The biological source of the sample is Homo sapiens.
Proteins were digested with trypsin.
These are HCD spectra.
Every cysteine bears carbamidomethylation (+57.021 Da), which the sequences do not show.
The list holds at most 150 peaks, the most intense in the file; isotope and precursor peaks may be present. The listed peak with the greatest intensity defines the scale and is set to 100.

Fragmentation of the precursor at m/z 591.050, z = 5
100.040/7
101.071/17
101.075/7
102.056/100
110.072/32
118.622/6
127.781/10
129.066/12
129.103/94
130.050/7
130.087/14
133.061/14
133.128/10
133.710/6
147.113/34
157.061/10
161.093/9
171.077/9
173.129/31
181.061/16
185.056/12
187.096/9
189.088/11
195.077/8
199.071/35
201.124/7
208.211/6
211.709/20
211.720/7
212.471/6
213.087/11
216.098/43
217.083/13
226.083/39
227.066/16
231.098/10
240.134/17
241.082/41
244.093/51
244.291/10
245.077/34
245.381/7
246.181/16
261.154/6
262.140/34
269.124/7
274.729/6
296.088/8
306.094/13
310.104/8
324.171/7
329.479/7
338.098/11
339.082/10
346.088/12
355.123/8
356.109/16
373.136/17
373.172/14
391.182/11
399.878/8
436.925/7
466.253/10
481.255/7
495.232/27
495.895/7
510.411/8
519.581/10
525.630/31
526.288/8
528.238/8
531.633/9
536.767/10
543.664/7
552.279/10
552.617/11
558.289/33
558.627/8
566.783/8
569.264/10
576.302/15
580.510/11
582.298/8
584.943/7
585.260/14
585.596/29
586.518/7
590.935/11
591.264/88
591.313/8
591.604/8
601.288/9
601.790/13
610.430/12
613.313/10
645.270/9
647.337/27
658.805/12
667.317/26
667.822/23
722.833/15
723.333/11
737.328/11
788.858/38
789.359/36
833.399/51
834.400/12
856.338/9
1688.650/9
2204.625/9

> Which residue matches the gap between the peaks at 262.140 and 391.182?
Here the gap is 129.042, a match for glutamate (E) with its residue mass of 129.043.

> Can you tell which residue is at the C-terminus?
Residue: lysine (K).

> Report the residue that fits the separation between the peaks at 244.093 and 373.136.
The two peaks differ by 129.043; this matches glutamate (E), residue mass 129.043.

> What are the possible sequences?
NEEEDQKEDEEDQNEEKGEAGKEDK (high)

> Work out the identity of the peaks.
102.056 (imm(E)) | 129.103 (y1-H2O) | 244.093 (b2) | 833.399 (y8) | 216.098 (a2) | 226.083 (b2-H2O) | 788.858 (y14 2+) | 789.359 (y14 2+ 13C) | 147.113 (y1) | 262.140 (y2) | 558.289 (y5-H2O) | 647.337 (y6) | 667.317 (y12 2+) | 667.822 (y12 2+ 13C) | 101.071 (imm(Q)) | 373.136 (b3) | 356.109 (b3-NH3) | 227.066 (b2-NH3) | 722.833 (y13-NH3 2+) | 576.302 (y5) | 373.172 (y3-H2O) | 130.087 (y1-NH3) | 601.790 (y11-H2O 2+ 13C) | 658.805 (y12-NH3 2+) | 834.400 (y8 13C) | 391.182 (y3) | 723.333 (y13-NH3 2+ 13C) | 536.767 (y10-H2O 2+) | 856.338 (b7-NH3) | 601.288 (y11-H2O 2+) | 355.123 (b3-H2O) | 481.255 (y9 2+) | 324.171 (y6 2+)

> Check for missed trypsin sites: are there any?
The chain stayed uncut after K7, K17 and K22, which makes 3.